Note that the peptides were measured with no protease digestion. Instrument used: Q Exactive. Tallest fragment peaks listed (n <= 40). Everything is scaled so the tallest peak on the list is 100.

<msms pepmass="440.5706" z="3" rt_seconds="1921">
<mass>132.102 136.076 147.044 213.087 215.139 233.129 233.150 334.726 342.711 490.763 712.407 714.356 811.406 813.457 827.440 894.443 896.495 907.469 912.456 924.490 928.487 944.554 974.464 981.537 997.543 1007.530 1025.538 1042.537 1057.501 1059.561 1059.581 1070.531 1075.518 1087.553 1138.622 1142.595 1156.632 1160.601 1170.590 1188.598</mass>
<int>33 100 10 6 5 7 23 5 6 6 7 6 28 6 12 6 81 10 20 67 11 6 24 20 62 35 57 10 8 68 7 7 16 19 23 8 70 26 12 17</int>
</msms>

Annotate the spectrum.
y1 +L 132.102, y2 +T 233.150, y8 944.554, y9 +D 1059.581, y10 +P 1156.632, b8 974.464, b9 +I 1087.553, b10 +T 1188.598, y2-H2O 215.139, y10-H2O 1138.622, b9-NH3 1070.531, b10-H2O 1170.590, a2 233.129, a9 1059.561, a10 1160.601, imm Y 136.076

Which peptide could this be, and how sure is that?
1. YPDGKREQITL [0.99]

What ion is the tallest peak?
The ion imm Y gives the peak at m/z 136.076; it corresponds to the immonium ion of tyrosine.

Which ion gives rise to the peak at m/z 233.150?
That peak, m/z 233.150, is y2: the last 2 residues (TL), charge 1+.